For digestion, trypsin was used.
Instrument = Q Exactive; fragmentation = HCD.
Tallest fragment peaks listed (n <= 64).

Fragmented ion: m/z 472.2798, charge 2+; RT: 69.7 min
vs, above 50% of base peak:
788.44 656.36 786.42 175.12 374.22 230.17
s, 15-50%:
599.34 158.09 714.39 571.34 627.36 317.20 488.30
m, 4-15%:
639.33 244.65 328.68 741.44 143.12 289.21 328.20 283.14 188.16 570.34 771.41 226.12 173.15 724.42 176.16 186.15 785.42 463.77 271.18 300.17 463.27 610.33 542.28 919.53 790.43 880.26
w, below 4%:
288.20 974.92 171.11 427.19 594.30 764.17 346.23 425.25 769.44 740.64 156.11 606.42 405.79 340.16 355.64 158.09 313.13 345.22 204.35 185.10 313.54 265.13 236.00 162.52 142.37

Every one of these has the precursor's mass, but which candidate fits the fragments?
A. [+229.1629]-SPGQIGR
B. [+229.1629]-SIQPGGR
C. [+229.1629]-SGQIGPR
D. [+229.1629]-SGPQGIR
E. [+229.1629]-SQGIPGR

Choice D ([+229.1629]-SGPQGIR). Matched b and y ions stand at 6 for A, 4 for B, 6 for C, 10 for D and 4 for E.

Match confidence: high, 95%
Assigned peaks: [(175.12, "y1+"), (288.20, "y2+"), (345.22, "y3+"), (570.34, "y5+"), (627.36, "y6+"), (317.20, "b1+"), (374.22, "b2+"), (599.34, "b4+"), (656.36, "b5+"), (769.44, "b6+"), (158.09, "y1-NH3+"), (271.18, "y2-NH3+"), (328.20, "y3-NH3+"), (610.33, "y6-NH3+"), (639.33, "b5-NH3+"), (289.21, "a1+"), (346.23, "a2+"), (571.34, "a4+"), (741.44, "a6+"), (463.27, "precursor-H2O++"), (463.77, "precursor-NH3++"), (143.12, "int GI-CO"), (171.11, "int GI"), (226.12, "int PQ"), (283.14, "int GPQ"), (340.16, "int GPQG"), (230.17, "cleaved tag")]